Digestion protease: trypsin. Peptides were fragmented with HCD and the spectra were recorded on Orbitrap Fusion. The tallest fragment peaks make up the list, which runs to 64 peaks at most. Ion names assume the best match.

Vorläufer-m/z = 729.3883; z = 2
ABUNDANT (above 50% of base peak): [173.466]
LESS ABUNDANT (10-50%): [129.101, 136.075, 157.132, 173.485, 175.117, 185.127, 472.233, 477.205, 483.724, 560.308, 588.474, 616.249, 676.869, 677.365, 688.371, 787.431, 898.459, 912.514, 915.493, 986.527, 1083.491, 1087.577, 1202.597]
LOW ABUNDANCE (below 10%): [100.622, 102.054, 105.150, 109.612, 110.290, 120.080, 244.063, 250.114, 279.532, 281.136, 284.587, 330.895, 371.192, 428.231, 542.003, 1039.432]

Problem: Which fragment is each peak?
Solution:
a2 157.132
y1 175.117
b2 185.127
b4 371.192
b5 472.233
y6 560.308
y7 688.371
y8 787.431
b9 898.459
y9 915.493
y10 986.527
y11 1087.577
y12 1202.597

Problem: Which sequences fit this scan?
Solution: LAADTAQVQGATGVR
How sure: firm

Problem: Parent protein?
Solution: ABC-type xenobiotic transporter (ROHU_004965, A0A498N7F2), residues 810 to 824.

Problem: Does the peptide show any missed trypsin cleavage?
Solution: Missed cleavages: none.